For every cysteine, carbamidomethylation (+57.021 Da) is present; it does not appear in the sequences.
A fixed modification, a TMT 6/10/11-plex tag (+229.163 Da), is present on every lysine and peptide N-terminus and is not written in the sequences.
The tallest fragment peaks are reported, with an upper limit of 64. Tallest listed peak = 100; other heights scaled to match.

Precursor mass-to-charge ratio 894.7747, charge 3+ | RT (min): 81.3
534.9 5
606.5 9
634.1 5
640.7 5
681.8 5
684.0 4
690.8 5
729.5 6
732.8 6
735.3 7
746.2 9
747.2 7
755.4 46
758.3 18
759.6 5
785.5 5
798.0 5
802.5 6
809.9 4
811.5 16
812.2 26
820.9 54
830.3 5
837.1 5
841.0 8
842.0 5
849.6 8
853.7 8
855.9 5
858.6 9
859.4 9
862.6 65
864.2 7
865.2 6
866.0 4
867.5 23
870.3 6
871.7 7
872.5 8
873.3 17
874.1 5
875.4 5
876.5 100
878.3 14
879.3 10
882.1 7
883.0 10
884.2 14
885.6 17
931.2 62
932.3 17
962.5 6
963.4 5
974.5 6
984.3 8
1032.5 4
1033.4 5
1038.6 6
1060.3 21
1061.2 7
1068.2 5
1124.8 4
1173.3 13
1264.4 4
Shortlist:
1. LYHDPNVN(-17.03)GGTELEPVEGNPYR, 0.60
2. LYHDPN(-17.03)VNGGTELEPVEGNPYR, 0.25
3. something unlisted, 0.15
Same sequence; the site is what is uncertain.
Protein: Nuclear pore complex protein Nup107 (NUP107, P57740); Species: Homo sapiens; Measured neutral mass: 2681.302 Da
Explained peaks, taking the likeliest candidate: b11(2+) = 690.8; b12-H2O(2+) = 746.2; b12(2+) = 755.4; b4 = 758.3; b13(2+) = 812.2; b14-H2O(2+) = 867.5; b14(2+) = 876.5; y8 = 931.2; y8 isotope = 932.3; b16(2+) = 974.5; y9 = 1060.3; y9 isotope = 1061.2; y10 = 1173.3

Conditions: Species: Homo sapiens. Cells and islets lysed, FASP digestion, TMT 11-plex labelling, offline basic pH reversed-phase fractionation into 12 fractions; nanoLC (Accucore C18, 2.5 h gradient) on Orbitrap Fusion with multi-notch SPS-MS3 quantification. The sample: run type: fraction series; material: hiPSC-derived pancreatic endocrine cells and adult pancreatic islets (mixed in TMT pool); extract: basic pH reversed-phase peptide fraction. The proteins were cleaved with trypsin. MS/MS on Orbitrap Fusion, fragmentation by CID. Fragment tolerance: 0.5 m/z.